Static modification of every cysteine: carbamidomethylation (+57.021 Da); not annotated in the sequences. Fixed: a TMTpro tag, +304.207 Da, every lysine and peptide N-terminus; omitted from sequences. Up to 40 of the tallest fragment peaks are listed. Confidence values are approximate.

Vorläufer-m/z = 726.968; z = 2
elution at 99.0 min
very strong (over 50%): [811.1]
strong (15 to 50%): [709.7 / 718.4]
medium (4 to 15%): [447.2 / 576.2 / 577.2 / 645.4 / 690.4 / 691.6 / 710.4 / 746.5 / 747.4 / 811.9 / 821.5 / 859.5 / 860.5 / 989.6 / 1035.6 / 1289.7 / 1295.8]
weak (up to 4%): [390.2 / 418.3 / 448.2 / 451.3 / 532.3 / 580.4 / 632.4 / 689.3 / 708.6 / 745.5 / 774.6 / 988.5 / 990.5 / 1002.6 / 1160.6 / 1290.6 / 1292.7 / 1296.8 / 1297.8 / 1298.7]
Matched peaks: 451.3 is y(1) +K, 580.4 is y(2) +E, 708.6 is y(3) +Q, 821.5 is y(4) +L, 1035.6 is y(6) +TI, 418.3 is b(1) +I, 632.4 is b(3) +TI, 745.5 is b(4) +L, 1002.6 is b(6) +QE, 690.4 is y(3)-H2O
Top candidate: ITILQEK, 98%
Intensity explained: 10% | Protein: AT-rich interactive domain-containing protein 4B (ARID4B, Q4LE39) | Organism: Homo sapiens

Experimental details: This one is from Homo sapiens. The sample: strain: HEK293; material: streptavidin pulldown of cell lysate; extract: biotinylated proteins (BASU proximity labelling, streptavidin enrichment); mixed conditions: ZIKV sfRNA-BoxB or control RNA motif, Zika virus or mock infection. Protein cleavage by trypsin. The spectra come from Q Exactive HF, and fragmentation was by CID. The fragment scans are low resolution (about ±0.5 m/z).